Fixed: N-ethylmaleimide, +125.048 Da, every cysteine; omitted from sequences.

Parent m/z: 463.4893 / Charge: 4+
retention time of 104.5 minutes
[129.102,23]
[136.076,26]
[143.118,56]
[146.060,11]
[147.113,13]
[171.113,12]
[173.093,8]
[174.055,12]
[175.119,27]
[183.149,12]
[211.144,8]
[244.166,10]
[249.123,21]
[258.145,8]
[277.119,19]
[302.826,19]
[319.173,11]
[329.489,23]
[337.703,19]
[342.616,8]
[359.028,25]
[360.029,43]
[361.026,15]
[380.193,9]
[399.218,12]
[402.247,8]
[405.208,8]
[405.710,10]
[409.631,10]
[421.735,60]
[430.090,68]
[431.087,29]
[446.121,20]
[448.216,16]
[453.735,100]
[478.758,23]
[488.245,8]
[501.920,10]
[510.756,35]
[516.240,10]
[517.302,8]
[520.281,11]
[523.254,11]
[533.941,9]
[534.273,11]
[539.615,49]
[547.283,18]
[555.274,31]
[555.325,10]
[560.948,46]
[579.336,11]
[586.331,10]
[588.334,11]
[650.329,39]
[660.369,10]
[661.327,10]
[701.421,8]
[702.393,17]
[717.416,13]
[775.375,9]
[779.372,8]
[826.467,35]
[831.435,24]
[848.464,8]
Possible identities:
* GLIRDFENPARPM[Oxidation]YR	very high
PTMs: oxidation on M13
Elemental formula: C81H127N25O23S
Calculated mass: 1849.9257 Da
Precursor mass error: +1.3 ppm
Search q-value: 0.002
Protein: Protein ROP (Rop, Q07327)
Taxon: Drosophila melanogaster
Measured neutral mass: 1849.928 Da
Order taken from the database: G1-L2, R4-D5, A10-Y14
Labelled peaks:
136.076: Y immonium
143.118: a2
171.113: b2
175.119: y1
302.826: y7^3
405.208: y6^2
421.735: y7-CH4SO^2
453.735: y7^2
478.758: y8-CH4SO^2
510.756: y8^2
523.254: y12^3
555.325: b5
560.948: y13^3
702.393: b6
775.375: y12-H2O^2
831.435: b7

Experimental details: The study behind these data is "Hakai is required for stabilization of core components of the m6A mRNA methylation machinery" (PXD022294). The sample was prepared from Drosophila melanogaster. The sample: strain: S2R+; material: cells; genotype: control knockdown (lacZ dsRNA). Proteolysis was carried out with trypsin. Acquisition: HCD on Q Exactive Plus.